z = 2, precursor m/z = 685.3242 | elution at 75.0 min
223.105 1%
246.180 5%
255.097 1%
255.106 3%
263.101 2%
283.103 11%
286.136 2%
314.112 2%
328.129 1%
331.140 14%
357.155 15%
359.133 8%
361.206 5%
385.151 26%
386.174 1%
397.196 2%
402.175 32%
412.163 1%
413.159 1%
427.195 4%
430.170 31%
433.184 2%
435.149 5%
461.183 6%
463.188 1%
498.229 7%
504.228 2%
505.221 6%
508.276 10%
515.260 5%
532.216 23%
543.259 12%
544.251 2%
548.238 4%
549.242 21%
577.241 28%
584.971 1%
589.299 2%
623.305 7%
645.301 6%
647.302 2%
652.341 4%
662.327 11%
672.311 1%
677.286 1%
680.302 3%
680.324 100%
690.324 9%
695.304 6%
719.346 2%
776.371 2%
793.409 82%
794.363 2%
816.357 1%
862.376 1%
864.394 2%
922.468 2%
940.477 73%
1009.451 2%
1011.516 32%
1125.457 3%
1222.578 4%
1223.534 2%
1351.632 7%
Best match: FD(-h2o)GGAFLGDFDVK
Confidence in the match: 0.75
Neutral mass: 1368.634 Da
Identified fragments: 246.180 = y2 +VK, 361.206 = y3 +D, 508.276 = y4 +F, 623.305 = y5 +D, 680.324 = y6 +G, 793.409 = y7 +L, 940.477 = y8 +F, 1011.516 = y9 +A, 1222.578 = y12 +D(-h2o)GG, 359.133 = b4, 430.170 = b5 +A, 577.241 = b6 +F, 690.324 = b7 +L, 862.376 = b9 +GD, 1009.451 = b10 +F, 1223.534 = b12 +DV, 776.371 = y7-NH3, 922.468 = y8-H2O, 412.163 = b5-H2O, 672.311 = b7-H2O, 331.140 = a4, 402.175 = a5, 549.242 = a6, 662.327 = a7, 263.101 = int DF, 283.103 = int D(-h2o)GGA, 435.149 = int GDFD

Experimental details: Organism(s): Flavobacterium johnsoniae. Sample conditions: medium: CYE medium. Proteins were subjected to digestion with trypsin. Measured on timsTOF Pro.